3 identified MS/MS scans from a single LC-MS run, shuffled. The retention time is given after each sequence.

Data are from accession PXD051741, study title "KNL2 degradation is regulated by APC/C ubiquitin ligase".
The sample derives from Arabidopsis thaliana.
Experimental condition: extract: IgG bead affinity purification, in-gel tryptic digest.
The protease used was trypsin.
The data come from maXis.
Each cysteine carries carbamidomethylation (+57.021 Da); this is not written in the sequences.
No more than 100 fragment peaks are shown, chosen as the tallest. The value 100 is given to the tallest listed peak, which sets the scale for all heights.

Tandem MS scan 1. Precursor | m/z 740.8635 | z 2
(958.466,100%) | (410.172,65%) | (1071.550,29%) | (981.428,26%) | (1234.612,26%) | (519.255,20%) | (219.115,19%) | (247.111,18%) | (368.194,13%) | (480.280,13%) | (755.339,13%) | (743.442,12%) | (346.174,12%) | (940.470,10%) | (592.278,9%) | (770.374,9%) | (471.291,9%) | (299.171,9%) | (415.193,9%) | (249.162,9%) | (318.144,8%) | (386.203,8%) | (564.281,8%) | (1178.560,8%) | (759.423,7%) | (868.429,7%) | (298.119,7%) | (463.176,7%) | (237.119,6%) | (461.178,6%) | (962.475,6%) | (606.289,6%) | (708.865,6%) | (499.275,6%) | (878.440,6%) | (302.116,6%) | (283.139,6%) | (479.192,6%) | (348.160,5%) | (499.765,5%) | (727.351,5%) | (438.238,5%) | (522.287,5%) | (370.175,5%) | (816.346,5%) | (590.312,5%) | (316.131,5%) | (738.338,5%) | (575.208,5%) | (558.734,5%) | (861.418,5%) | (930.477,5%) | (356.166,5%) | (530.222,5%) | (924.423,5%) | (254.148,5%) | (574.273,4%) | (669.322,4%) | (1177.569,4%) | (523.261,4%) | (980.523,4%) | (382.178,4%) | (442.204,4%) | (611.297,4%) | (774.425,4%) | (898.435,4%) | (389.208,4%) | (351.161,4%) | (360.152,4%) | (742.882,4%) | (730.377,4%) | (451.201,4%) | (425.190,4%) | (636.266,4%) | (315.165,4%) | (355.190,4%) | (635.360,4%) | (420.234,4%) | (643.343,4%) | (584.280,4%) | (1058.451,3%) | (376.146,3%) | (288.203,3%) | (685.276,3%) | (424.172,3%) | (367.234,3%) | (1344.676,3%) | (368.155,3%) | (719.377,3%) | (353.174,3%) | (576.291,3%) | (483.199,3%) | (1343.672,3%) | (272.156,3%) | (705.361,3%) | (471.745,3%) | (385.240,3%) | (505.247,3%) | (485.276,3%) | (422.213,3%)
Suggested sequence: M(+15.99)VYLPMSYLYGK [99%]
Peaks accounted for: 480.280 = y(4), 643.343 = y(5) +Y, 730.377 = y(6) +S, 861.418 = y(7) +M, 958.466 = y(8) +P, 1071.550 = y(9) +L, 1234.612 = y(10) +Y, 247.111 = b(2) +M(+15.99)V, 410.172 = b(3) +Y, 523.261 = b(4) +L, 346.174 = b(3)-CH4SO, 505.247 = b(4)-H2O, 219.115 = a(2), 382.178 = a(3), 708.865 = prec-CH4SO 2+, 298.119 = int(PMS-H2O), 316.131 = int(PMS), 479.192 = int(PMSY), 592.278 = int(PMSYL), 755.339 = int(PMSYLY)
tR = 56.0 min

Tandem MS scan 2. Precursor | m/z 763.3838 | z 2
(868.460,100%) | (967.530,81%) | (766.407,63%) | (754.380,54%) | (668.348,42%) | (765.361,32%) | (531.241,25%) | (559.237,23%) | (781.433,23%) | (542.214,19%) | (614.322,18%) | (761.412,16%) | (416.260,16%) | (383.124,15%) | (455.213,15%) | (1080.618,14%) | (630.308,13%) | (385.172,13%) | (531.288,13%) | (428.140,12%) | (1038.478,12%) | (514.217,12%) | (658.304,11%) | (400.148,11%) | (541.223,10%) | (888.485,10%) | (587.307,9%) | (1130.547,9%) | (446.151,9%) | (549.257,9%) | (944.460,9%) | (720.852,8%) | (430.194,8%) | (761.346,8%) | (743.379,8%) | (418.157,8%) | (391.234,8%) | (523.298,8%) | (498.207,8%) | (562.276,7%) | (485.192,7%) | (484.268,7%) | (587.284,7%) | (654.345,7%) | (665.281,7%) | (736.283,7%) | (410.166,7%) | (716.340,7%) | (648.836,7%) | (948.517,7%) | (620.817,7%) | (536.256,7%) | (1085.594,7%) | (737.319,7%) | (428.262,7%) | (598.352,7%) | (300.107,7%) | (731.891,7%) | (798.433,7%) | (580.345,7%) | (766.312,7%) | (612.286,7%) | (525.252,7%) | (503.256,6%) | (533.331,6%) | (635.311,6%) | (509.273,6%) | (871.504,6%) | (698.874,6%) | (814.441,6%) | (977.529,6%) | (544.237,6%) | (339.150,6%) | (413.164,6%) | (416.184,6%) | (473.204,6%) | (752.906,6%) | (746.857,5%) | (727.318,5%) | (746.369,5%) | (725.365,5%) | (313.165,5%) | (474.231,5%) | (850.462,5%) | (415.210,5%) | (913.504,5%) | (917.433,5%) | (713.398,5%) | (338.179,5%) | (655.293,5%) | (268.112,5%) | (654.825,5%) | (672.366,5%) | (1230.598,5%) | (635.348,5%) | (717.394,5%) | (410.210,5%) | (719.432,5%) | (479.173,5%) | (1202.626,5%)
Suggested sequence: ESDNLVSLHDQIR [99%]
Peaks accounted for: 416.260 = y(3) +QIR, 531.288 = y(4) +D, 668.348 = y(5) +H, 781.433 = y(6) +L, 868.460 = y(7) +S, 967.530 = y(8) +V, 484.268 = y(8) 2+, 1080.618 = y(9) +L, 698.874 = y(12) 2+ +SDN, 446.151 = b(4), 559.237 = b(5) +L, 658.304 = b(6) +V, 850.462 = y(7)-H2O, 428.140 = b(4)-H2O, 541.223 = b(5)-H2O, 542.214 = b(5)-NH3, 727.318 = b(7)-H2O, 418.157 = a(4), 531.241 = a(5), 630.308 = a(6), 754.380 = prec-H2O 2+, 338.179 = int(SLH), 430.194 = int(SDNL)
tR = 33.9 min

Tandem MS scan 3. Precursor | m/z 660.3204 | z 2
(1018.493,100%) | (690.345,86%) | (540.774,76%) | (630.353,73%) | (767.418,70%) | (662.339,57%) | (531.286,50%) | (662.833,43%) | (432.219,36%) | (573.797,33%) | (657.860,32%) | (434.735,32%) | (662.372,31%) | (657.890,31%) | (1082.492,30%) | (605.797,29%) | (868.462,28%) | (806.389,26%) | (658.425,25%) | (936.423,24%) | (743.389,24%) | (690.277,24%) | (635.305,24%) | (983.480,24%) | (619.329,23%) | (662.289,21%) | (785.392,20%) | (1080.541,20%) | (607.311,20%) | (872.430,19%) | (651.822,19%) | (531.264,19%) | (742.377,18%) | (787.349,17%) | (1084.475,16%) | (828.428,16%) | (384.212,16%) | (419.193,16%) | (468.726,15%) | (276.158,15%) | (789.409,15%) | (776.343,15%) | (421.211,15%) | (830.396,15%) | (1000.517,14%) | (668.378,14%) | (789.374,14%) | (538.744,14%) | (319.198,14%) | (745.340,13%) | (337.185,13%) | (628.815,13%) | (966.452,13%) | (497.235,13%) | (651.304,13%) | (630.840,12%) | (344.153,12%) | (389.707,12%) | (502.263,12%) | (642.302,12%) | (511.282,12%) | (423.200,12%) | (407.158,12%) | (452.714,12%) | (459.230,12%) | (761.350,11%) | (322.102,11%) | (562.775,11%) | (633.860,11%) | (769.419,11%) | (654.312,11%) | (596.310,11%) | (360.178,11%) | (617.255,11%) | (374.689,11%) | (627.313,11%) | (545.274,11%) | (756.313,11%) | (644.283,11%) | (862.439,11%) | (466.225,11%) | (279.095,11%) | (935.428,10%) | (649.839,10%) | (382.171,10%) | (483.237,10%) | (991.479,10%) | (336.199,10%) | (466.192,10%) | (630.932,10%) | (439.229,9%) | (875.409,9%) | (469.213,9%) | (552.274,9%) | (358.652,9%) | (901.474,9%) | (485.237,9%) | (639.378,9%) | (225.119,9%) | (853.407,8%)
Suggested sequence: (-17.03)-QQPDTHVVQER [99%]
Peaks accounted for: 432.219 = y(3) +QER, 531.286 = y(4) +V, 630.353 = y(5) +V, 767.418 = y(6) +H, 384.212 = y(6) 2+, 868.462 = y(7) +T, 434.735 = y(7) 2+, 983.480 = y(8) +D, 1080.541 = y(9) +P, 540.774 = y(9) 2+, 690.277 = b(6), 966.452 = y(8)-NH3, 483.237 = y(8)-H2O 2+, 662.289 = a(6), 651.304 = prec-H2O 2+
tR = 24.2 min